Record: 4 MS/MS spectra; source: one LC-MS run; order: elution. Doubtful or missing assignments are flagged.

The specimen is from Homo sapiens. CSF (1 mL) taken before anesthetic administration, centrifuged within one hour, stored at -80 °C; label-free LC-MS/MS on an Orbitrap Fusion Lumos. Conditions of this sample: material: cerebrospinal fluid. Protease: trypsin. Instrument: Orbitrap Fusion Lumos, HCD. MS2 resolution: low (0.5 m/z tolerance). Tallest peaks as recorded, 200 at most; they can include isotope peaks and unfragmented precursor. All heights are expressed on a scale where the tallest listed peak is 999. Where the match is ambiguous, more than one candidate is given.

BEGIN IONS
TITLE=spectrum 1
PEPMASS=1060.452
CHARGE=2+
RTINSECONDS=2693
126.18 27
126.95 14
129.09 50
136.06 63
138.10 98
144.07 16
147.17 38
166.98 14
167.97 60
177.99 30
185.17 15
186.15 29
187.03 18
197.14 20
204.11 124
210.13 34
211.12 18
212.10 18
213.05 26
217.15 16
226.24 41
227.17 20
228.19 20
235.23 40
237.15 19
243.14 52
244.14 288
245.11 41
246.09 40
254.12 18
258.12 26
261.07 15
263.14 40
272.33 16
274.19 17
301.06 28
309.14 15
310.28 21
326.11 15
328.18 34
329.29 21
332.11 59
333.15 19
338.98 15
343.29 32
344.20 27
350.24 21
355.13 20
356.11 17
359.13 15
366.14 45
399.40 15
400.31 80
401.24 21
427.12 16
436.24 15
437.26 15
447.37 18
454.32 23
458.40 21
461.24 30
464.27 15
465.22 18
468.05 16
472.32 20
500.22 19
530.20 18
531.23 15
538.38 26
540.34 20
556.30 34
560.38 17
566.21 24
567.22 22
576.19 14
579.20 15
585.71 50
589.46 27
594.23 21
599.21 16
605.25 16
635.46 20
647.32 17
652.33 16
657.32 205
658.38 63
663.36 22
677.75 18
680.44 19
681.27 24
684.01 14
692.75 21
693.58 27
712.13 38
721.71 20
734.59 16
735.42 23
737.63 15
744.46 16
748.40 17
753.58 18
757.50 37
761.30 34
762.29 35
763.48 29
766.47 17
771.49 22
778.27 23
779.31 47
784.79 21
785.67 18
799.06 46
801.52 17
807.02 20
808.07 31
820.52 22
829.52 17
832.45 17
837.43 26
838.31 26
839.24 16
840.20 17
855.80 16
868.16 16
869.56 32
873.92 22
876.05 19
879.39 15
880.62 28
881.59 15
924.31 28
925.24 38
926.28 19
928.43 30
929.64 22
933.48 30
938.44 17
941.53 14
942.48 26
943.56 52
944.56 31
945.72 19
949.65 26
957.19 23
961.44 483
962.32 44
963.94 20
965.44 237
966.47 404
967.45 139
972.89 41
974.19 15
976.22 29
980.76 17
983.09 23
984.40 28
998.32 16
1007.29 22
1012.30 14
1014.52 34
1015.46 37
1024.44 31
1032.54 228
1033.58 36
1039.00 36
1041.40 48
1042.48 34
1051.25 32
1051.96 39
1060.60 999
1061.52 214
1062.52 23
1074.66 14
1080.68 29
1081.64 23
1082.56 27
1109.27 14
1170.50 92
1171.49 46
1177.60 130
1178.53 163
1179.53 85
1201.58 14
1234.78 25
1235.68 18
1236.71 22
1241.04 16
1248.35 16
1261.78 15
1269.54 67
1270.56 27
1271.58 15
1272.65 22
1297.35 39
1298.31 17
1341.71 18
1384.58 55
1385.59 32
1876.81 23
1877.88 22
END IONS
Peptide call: DFSEDQGYPDPPN[+0.9840]PC[+57.0215]PVGK, probability 70%; DFSEDQGYPDPPNPC[+57.0215]PVGK at M+1, probability 20%
Protein match: Neuroendocrine protein 7B2 (SCG5, P05408) | Residues: 106-124
Assigned peaks for the first candidate: 147.17 = y1; 204.11 = y2; 400.31 = y4; 560.38 = y5; 657.32 = y6; 966.47 = y9; 1178.53 = y11; 263.14 = b2; 594.23 = b5; 779.31 = b7; 129.09 = y1-H2O; 186.15 = y2-H2O; 332.11 = b3-H2O; 461.24 = b4-H2O; 576.19 = b5-H2O; 761.30 = b7-H2O; 762.29 = b7-NH3; 924.31 = b8-H2O; 925.24 = b8-NH3; 235.23 = a2; 566.21 = a5; 136.06 = Imm-Y; 401.24 = y4 13C; 658.38 = y6 13C; 926.28 = b8-NH3 13C; 967.45 = y9 13C; 1179.53 = y11 13C

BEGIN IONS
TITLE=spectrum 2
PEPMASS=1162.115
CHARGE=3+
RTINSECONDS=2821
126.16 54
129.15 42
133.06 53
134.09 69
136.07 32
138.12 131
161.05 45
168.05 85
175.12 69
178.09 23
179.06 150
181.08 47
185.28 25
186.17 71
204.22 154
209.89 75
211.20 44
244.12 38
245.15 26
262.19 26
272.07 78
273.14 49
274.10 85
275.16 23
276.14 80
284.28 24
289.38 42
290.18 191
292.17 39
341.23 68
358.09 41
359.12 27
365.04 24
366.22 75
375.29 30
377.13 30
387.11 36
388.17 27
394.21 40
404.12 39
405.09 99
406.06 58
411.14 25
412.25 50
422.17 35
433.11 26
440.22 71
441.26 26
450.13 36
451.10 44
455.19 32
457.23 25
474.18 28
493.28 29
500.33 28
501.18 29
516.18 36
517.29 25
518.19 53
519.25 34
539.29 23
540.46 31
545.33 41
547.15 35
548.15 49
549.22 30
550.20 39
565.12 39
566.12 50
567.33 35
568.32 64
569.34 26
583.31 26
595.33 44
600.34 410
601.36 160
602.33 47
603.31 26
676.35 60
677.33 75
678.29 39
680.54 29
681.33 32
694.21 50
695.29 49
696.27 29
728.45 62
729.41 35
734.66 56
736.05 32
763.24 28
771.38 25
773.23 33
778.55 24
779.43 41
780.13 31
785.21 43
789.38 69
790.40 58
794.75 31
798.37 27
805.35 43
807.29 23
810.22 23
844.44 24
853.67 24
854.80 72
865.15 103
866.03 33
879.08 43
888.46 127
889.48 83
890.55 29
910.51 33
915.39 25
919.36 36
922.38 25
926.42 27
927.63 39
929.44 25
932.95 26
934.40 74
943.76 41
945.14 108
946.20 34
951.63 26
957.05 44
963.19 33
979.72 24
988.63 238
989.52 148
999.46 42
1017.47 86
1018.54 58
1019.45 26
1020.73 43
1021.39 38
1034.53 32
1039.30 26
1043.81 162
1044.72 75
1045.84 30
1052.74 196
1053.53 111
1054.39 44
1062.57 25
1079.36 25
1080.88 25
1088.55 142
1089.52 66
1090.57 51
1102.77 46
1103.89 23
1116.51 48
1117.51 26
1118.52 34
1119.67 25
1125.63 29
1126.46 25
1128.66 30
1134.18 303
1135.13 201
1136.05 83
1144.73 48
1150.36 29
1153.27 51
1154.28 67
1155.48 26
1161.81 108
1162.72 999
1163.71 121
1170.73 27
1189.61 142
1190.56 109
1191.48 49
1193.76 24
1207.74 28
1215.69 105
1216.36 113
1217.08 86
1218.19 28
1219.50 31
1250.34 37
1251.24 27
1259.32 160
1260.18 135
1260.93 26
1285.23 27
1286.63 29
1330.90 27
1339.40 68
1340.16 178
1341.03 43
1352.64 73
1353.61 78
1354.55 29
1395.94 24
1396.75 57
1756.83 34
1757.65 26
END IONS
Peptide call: C[+57.0215]Q[+0.9840]C[+57.0215]DELC[+57.0215]SYYQSC[+57.0215]C[+57.0215]TDYTAEC[+57.0215]KPQVTR at M+1, probability 60%; C[+57.0215]Q[+0.9840]C[+57.0215]DELC[+57.0215]SYYQ[+0.9840]SC[+57.0215]C[+57.0215]TDYTAEC[+57.0215]KPQVTR, probability 20%; C[+57.0215]Q[+0.9840]C[+57.0215]DELC[+57.0215]SYYQSC[+57.0215]C[+57.0215]TDYTAEC[+57.0215]KPQ[+0.9840]VTR, probability 10%
Protein match: Vitronectin (VTN, P04004) | Residues: 38-64
Assigned peaks for the first candidate: 175.12 = y1; 276.14 = y2; 375.29 = y3; 600.34 = y5; 728.45 = y6; 888.46 = y7; 1017.47 = y8; 1088.55 = y9; 1189.61 = y10; 595.33 = y10^2; 1352.64 = y11; 785.21 = y13^2; 865.15 = y14^2; 945.14 = y15^2; 988.63 = y16^2; 1052.74 = y17^2; 1134.18 = y18^2; 1215.69 = y19^2; 1259.32 = y20^2; 290.18 = b2; 450.13 = b3; 565.12 = b4; 694.21 = b5; 807.29 = b6; 583.31 = y5-NH3; 999.46 = y8-H2O; 272.07 = b2-H2O; 433.11 = b3-NH3; 547.15 = b4-H2O; 548.15 = b4-NH3; 133.06 = a1; 422.17 = a3; 136.07 = Imm-Y; 601.36 = y5 13C; 729.41 = y6 13C; 889.48 = y7 13C; 1018.54 = y8 13C; 1089.52 = y9 13C; 1190.56 = y10 13C; 1353.61 = y11 13C

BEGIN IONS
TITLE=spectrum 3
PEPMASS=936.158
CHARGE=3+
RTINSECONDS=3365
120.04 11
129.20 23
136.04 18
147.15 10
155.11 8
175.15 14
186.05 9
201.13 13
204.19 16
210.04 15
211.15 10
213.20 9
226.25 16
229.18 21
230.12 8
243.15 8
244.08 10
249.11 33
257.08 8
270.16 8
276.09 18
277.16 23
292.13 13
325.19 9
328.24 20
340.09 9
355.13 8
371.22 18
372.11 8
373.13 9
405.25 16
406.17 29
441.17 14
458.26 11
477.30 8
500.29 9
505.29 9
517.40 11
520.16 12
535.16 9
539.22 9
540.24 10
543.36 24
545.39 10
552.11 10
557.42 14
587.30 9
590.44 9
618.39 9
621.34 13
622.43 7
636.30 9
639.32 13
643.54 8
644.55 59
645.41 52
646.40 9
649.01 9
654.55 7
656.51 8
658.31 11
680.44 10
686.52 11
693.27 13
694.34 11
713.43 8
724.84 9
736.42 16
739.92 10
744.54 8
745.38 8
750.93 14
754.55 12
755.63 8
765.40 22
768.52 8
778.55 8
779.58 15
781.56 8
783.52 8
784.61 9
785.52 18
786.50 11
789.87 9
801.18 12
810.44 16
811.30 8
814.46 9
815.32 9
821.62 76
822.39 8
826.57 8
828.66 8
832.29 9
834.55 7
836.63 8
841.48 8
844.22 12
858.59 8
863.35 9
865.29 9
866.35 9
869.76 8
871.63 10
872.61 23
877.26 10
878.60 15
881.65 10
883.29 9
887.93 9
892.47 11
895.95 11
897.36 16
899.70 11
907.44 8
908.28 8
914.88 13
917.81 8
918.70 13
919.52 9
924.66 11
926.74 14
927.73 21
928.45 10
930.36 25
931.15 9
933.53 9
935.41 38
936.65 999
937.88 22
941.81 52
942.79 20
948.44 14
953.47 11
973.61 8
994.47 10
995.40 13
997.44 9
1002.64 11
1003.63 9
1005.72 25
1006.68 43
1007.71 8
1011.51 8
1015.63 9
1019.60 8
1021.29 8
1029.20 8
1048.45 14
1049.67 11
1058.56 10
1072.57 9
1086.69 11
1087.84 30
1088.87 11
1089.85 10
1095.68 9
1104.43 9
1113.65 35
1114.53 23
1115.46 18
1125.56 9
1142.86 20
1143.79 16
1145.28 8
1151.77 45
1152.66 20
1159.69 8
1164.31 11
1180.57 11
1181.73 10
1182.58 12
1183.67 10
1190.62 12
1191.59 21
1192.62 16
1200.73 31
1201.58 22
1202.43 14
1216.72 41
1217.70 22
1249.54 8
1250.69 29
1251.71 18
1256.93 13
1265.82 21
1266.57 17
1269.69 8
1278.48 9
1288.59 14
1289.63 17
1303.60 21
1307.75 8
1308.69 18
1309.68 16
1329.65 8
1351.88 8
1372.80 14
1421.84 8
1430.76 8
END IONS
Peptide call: YLEVQYKPQVHIQMTYPLQ[+0.9840]GLTR, probability 85%
Elemental formula: C129H200N32O36S | Bond coverage: 12 of 22 | Protein match: Cell adhesion molecule 1 (CADM1, Q9BY67) | Residues: 236-258
Assigned peaks: 175.15 = y1; 276.09 = y2; 785.52 = y7; 948.44 = y8; 1180.57 = y10; 1308.69 = y11; 1421.84 = y12; 941.81 = y16^2; 1087.84 = y18^2; 1151.77 = y19^2; 1265.82 = y21^2; 277.16 = b2; 406.17 = b3; 505.29 = b4; 543.36 = b13^3; 1011.51 = b16^2; 249.11 = a2; 786.50 = y7 13C; 1309.68 = y11 13C

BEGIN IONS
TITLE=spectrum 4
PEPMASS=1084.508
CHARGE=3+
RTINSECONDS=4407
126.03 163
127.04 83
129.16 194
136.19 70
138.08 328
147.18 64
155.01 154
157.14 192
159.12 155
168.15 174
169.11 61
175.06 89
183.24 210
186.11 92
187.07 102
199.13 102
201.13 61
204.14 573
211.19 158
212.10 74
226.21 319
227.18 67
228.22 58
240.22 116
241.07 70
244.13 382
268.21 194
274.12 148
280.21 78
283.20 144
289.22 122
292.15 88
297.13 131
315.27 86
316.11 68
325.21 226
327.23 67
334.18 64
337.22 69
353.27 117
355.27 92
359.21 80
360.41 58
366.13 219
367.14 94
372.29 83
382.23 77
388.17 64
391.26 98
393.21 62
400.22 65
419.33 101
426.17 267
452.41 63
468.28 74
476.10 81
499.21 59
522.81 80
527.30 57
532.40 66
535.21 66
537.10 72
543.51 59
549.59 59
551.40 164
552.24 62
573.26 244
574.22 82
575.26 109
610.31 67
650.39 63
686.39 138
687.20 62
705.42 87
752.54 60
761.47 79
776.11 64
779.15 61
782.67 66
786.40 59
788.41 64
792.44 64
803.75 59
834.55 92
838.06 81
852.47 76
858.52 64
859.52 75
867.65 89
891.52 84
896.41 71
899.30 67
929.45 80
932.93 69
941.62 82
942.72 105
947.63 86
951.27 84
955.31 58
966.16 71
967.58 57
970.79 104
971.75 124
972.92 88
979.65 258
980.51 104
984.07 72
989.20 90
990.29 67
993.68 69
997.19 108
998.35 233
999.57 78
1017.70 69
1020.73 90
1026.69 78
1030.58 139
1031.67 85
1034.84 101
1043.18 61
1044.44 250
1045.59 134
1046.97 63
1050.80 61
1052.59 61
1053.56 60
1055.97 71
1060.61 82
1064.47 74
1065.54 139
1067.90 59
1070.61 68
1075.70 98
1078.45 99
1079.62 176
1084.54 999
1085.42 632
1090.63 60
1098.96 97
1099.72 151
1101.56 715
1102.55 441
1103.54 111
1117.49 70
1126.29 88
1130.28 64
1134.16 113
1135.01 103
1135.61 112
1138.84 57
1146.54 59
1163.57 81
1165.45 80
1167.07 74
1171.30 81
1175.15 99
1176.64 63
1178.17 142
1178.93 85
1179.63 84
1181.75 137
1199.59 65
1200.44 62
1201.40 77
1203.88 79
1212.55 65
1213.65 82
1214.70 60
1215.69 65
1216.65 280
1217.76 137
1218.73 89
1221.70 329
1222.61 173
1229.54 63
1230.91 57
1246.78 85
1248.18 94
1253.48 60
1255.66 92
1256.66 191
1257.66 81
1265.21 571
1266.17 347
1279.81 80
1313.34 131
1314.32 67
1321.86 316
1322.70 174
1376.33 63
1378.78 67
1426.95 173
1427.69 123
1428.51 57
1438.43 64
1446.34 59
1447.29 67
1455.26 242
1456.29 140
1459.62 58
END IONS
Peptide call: GVSVGPILSSSASDIFC[+57.0215]DNEN[+0.9840]GPNFLFHNR, probability 95%
Elemental formula: C141H211N39O48S | Bond coverage: 20 of 29 | Protein match: Cartilage acidic protein 1 (CRTAC1, Q9NQ79) | Residues: 242-271
Assigned peaks: 175.06 = y1; 289.22 = y2; 426.17 = y3; 573.26 = y4; 686.39 = y5; 1044.44 = y8; 1101.56 = y9; 1216.65 = y10; 1459.62 = y12; 941.62 = y15^2; 998.35 = y16^2; 1098.96 = y18^2; 1178.17 = y20^2; 1221.70 = y21^2; 1265.21 = y22^2; 1321.86 = y23^2; 1455.26 = y26^2; 157.14 = b2; 244.13 = b3; 400.22 = b5; 610.31 = b7; 929.45 = y7-H2O; 1199.59 = y10-NH3; 226.21 = b3-H2O; 325.21 = b4-H2O; 382.23 = b5-H2O; 705.42 = b8-H2O; 792.44 = b9-H2O; 574.22 = y4 13C; 687.20 = y5 13C; 1045.59 = y8 13C; 1102.55 = y9 13C; 1200.44 = y10-NH3 13C; 1217.76 = y10 13C